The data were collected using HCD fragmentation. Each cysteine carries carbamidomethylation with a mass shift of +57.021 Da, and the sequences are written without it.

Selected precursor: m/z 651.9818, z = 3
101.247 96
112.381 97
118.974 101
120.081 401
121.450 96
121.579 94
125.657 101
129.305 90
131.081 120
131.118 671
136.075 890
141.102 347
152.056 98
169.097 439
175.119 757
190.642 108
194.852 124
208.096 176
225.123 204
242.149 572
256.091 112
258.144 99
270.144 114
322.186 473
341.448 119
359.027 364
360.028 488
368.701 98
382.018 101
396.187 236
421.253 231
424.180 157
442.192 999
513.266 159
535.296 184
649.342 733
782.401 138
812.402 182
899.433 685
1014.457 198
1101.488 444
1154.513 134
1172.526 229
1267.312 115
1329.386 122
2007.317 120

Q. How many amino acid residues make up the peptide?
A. Peptide length = 18 residues.

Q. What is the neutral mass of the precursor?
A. Using (m/z − 1.00728) × 3, the mass is 1952.924 Da.

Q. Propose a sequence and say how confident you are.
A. LQPATGDVASDSYNNVFR (confidence 0.99)

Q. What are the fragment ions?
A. 120.081 = imm. F, 136.075 = imm. Y, 141.102 = internal PA-CO, 169.097 = internal PA, 175.119 = y1, 225.123 = b2-NH3, 242.149 = b2, 258.144 = internal VAS, 270.144 = internal PAT, 322.186 = y2, 421.253 = y3, 442.192 = internal PATGD, 535.296 = y4, 649.342 = y5, 782.401 = b8, 812.402 = y6, 899.433 = y7, 1014.457 = y8, 1101.488 = y9, 1154.513 = y10-H2O, 1172.526 = y10

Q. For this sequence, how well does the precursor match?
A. Theoretical m/z = 651.9815, thus error = +0.4 ppm.

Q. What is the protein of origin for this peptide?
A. Klotho (KL, Q9UEF7), residues 117 to 134.